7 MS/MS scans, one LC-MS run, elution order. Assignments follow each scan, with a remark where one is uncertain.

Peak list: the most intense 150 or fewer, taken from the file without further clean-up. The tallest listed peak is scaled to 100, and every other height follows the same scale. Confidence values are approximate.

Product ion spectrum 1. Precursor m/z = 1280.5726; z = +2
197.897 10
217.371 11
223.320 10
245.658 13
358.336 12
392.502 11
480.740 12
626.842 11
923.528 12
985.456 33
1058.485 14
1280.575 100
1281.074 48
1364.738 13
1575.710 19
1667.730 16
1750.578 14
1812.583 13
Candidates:
1. ISEDPDVHPEAEQQPGPESGEGQK: low, 60%
Matched peaks: 1280.575 [precursor(2+)]; 1281.074 [precursor(2+) 13C]; 985.456 [y10]; 1575.710 [b14]; 1667.730 [y16]; 1058.485 [y20(2+)]

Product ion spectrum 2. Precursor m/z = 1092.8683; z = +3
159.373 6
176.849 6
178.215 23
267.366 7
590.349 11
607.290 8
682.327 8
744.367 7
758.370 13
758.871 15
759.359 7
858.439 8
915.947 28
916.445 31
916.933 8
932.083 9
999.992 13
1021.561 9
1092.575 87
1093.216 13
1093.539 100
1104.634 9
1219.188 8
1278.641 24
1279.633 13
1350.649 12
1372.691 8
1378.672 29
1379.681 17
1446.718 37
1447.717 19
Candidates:
1. RLNC[+57.0215]AEISSISFHVTDPAPC[+57.0215]STSGVTAGLTK: low, 60%
Matched peaks: 1446.718 [y15]; 916.445 [b16(2+) 13C]; 1378.672 [b12]; 915.947 [b16(2+)]; 1278.641 [y13]; 1447.717 [y15 13C]; 1379.681 [b12 13C]; 758.871 [b13(2+) 13C]; 999.992 [b18(2+)]; 758.370 [b13(2+)]; 590.349 [y6]; 1021.561 [y11]; 858.439 [b15(2+)]

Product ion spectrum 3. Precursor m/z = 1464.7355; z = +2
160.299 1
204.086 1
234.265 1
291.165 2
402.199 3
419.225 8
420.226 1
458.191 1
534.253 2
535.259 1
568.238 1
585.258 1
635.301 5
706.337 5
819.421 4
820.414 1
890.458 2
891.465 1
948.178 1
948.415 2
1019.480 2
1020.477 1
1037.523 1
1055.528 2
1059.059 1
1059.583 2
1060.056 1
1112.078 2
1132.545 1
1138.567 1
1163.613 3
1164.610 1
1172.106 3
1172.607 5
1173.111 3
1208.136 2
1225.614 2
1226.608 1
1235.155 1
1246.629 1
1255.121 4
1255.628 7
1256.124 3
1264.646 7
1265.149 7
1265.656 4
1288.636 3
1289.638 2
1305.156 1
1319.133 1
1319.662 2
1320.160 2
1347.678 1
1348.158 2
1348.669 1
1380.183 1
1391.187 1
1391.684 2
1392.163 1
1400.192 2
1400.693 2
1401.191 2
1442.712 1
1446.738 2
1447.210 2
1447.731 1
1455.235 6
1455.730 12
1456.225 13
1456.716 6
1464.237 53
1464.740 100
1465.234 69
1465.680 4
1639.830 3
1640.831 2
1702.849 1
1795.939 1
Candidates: unassigned
Seems to contain ions of: VANDNAPEHALRPGFLSTFALATDQGSK (2+), giving 291.165 [y3]; 419.225 [y4]; 534.253 [y5]; 585.258 [b6]; 635.301 [y6]; 706.337 [y7]; 819.421 [y8]; 890.458 [y9]; 948.415 [b9]; 1037.523 [y10]; 1132.545 [b11]; 1138.567 [y11]; 1225.614 [y12]; 1288.636 [b12]; 1442.712 [b14]; 1639.830 [y16]; 1795.939 [y17]

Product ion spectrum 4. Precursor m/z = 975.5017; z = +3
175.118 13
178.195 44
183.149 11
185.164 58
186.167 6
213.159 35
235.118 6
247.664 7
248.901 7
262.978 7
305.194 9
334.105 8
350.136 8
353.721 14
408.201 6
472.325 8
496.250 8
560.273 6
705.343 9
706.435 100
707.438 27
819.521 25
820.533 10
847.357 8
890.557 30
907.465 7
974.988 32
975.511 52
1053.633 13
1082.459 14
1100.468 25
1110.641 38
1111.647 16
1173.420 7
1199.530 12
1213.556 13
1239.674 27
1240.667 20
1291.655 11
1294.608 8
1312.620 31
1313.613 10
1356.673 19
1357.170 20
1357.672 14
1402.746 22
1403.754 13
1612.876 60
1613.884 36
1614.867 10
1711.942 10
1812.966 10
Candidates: unidentified

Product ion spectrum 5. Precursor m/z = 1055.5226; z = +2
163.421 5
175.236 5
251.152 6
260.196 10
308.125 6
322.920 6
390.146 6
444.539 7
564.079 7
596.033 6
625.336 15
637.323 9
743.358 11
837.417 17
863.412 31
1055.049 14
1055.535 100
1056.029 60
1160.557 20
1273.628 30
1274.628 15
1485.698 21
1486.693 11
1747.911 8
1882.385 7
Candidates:
1. [+42.0106]-AFPHRPDAPELPDFSMLK: fairly high, 90%
Matched peaks: 863.412 [b7]; 1273.628 [b11]; 1485.698 [b13]; 1160.557 [b10]; 837.417 [y7]; 1274.628 [b11 13C]; 625.336 [y5]; 1486.693 [b13 13C]; 743.358 [b13(2+)]; 260.196 [y2]; 637.323 [b11(2+)]

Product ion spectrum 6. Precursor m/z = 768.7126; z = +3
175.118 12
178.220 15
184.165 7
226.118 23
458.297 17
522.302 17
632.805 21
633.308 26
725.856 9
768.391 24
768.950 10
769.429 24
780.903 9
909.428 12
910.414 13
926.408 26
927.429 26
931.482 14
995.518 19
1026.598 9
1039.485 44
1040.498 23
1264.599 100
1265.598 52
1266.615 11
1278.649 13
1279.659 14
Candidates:
1. QEKDQQGIIPQLC[+57.0215]EDLFSR: fairly high, 90%
Matched peaks: 1264.599 [y10]; 1265.598 [y10 13C]; 1039.485 [y8]; 633.308 [y10(2+) 13C]; 926.408 [y7]; 226.118 [internal-PQ]; 632.805 [y10(2+)]; 522.302 [y4]; 910.414 [b8-17]; 175.118 [y1]

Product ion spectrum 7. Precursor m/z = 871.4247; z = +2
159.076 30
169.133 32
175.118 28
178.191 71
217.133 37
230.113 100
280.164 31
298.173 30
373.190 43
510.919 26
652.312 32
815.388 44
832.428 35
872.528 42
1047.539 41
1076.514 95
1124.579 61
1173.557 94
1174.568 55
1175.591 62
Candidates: unidentified

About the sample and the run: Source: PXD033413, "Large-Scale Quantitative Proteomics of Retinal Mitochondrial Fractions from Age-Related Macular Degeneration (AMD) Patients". The sample under study is from Homo sapiens. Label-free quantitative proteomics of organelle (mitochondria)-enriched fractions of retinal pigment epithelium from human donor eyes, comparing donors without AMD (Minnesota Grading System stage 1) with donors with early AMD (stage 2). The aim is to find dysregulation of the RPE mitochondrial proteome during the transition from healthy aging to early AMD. The sample: material: retinal pigment epithelium, organelle-enriched fraction; clinical group: early AMD (Minnesota Grading System stage 2). Enzyme used for proteolysis: trypsin. The instrument used was Orbitrap Fusion Lumos.